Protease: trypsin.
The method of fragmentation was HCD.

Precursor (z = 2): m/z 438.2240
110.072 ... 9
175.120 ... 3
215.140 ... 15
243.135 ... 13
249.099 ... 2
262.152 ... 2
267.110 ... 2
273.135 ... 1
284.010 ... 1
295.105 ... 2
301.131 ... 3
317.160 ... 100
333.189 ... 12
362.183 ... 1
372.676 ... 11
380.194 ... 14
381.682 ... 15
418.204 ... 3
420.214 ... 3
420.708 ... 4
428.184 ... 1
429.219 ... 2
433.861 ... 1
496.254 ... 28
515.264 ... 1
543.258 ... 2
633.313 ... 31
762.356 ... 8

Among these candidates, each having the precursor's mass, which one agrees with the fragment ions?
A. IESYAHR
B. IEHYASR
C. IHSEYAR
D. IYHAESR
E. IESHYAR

B; IEHYASR. Matched fragment ions of the b and y series: 6 for A, 11 for B, 3 for C, 4 for D and 6 for E.

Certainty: confident
Explained peaks:
imm. H	110.072
y1	175.120
a2	215.140
b2	243.135
internal EH-H2O	249.099
y2	262.152
internal EH	267.110
internal HY-CO	273.135
internal HY	301.131
y5²⁺	317.160
y3	333.189
b3-H2O	362.183
y6-H2O²⁺	372.676
b3	380.194
y6²⁺	381.682
p-H2O²⁺	429.219
y4	496.254
a4	515.264
b4	543.258
y5	633.313
y6	762.356